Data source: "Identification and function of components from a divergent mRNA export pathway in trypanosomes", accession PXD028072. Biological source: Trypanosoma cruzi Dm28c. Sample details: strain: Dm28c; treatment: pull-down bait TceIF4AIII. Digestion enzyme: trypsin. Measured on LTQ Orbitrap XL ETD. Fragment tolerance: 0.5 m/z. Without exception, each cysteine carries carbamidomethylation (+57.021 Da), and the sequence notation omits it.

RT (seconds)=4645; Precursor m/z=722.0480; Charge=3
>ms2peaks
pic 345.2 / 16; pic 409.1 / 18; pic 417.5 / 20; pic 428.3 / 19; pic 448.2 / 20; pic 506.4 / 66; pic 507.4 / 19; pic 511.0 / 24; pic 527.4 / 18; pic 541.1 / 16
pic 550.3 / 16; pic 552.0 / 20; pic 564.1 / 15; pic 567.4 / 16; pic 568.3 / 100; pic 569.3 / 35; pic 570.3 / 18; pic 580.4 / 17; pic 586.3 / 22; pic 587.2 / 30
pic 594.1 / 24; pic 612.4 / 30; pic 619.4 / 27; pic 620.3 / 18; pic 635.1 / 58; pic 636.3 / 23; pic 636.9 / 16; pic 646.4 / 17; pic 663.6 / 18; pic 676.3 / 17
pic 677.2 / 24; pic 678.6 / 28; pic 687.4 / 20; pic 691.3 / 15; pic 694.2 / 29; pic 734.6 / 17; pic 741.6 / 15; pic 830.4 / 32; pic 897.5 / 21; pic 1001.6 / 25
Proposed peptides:
1) GIDVEQVSLVLNYDLPFSR: strong
Share of listed intensity explained: 33% | From protein: Probable eukaryotic initiation factor 4A (TCDM_08391, V5ASE8) | Protein positions: 324-342 | Species: Trypanosoma cruzi | Precursor neutral mass: 2163.122 Da
Explained peaks: 409.1 -> y(3), 506.4 -> y(4), 507.4 -> y(4)+i, 568.3 -> b(11)-H2O(2+), 612.4 -> y(10)(2+), 619.4 -> y(5), 741.6 -> b(7), 830.4 -> b(15)(2+), 897.5 -> y(7)